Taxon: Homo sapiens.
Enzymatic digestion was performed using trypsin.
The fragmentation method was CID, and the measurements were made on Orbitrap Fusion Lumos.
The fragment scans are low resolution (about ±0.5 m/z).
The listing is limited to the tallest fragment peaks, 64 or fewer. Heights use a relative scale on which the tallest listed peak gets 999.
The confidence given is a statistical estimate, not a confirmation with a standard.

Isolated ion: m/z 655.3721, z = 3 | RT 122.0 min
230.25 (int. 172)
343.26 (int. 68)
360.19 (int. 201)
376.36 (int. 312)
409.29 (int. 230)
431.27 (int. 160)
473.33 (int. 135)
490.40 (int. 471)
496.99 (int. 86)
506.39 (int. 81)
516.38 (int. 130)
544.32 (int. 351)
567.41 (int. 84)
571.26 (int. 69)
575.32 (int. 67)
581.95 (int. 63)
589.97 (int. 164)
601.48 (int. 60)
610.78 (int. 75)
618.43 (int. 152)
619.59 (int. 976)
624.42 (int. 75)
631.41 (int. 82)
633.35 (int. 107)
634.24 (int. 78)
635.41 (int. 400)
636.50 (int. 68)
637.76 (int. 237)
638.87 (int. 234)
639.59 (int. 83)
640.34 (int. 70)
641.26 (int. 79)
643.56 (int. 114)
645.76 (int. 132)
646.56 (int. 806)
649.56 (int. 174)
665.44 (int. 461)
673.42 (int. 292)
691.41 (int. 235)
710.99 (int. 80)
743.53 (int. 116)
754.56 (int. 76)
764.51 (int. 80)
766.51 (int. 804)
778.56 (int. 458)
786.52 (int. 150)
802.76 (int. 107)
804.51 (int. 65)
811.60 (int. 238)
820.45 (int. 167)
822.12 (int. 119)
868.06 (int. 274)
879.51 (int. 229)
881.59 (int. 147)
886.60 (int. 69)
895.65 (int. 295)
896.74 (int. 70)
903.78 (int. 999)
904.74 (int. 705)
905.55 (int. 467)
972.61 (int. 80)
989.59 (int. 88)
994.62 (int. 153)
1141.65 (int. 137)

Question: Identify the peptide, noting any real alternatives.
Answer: [TMT6plex]-LNSELWK[TMT6plex]PESFR
How sure: secure
Other contenders: n/a

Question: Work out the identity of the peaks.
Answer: 343.26 is b1+; 409.29 is y3+; 496.99 is y6++; 516.38 is a3+; 544.32 is b3+; 589.97 is y7++; 618.43 is y5-NH3+; 635.41 is y5+; 636.50 is y5+ M+1; 646.56 is y8++; 649.56 is precursor-H2O+++; 665.44 is b7++; 673.42 is b4+; 710.99 is y9++; 754.56 is y10++; 778.56 is b9++; 786.52 is b5+; 811.60 is y11++; 822.12 is b10++; 886.60 is b11-H2O++; 895.65 is b11++; 972.61 is b6+